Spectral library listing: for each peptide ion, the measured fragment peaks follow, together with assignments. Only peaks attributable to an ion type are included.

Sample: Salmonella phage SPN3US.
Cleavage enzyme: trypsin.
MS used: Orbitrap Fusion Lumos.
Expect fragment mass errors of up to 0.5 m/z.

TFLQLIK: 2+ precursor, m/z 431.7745
120.07: 393 F immonium
129.12: 150 y1-H2O
147.06: 284 y1
221.14: 1000 a2
231.17: 40 b2-H2O
242.23: 257 y2-H2O
249.10: 170 b2
251.24: 75 y4^2
260.19: 144 y2
344.19: 97 b3-H2O
355.24: 309 y3-H2O
362.07: 78 b3
373.28: 159 y3
484.27: 84 y4-NH3
501.30: 132 y4
502.30: 46 y4+i
614.38: 466 y5
761.48: 92 y6
Assignment confidence: fairly high, 90%

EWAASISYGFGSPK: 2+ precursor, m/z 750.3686
120.09: 162 F immonium
129.15: 287 y1-H2O
136.15: 420 Y immonium
147.10: 287 y1
159.06: 210 W immonium
226.19: 215 y2-H2O
244.10: 792 y2
288.15: 874 a2
298.17: 1000 b2-H2O
316.10: 443 b2
331.16: 298 y3
369.12: 816 b3-H2O
387.14: 333 b3
388.19: 304 y4
440.16: 208 b4-H2O
458.18: 152 b4
535.27: 239 y5
592.27: 437 y6
755.28: 269 y7
842.30: 820 y8
955.39: 264 y9
1042.38: 450 y10
1043.35: 149 y10+i
1113.47: 348 y11
1184.48: 380 y12
Assignment confidence: fairly high, 90%